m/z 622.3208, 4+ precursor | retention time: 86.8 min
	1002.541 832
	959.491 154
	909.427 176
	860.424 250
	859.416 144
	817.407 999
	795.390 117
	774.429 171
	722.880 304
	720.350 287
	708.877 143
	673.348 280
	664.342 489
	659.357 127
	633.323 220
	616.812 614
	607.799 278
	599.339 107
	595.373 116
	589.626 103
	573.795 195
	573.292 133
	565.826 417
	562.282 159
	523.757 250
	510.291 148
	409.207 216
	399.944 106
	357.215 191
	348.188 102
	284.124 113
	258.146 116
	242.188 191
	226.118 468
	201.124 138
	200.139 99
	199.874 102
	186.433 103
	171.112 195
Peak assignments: {"562.282": "y5", "633.323": "y6", "720.350": "y7", "817.407": "y8", "409.207": "y8 2+", "258.146": "b2", "523.757": "b8 2+", "573.292": "b9 2+", "616.812": "b10 2+", "673.348": "b11 2+", "722.880": "b12 2+", "607.799": "b10-H2O 2+", "664.342": "b11-H2O 2+", "201.124": "internal SL", "226.118": "internal PQ"}
Ranked matches:
  KENFYNIHVSLVPQPSATGEQK, very likely, 90%
Formula: C111H172N30O35; Calculated monoisotopic mass: 2485.2601 Da; Precursor mass error: -2.4 ppm; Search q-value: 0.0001; Protein: CTP synthase 2 (Ctps2, P70303); Protein positions: 172-193; Taxon: Mus musculus; Measured neutral mass: 2485.254 Da; Residues whose order the peaks leave open: K1-E2, N3-H8, P13-Q14, T18-K22

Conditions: Sample species: Mus musculus. enzyme=trypsin. Spectra from Orbitrap Exploris 480, fragmentation method HCD.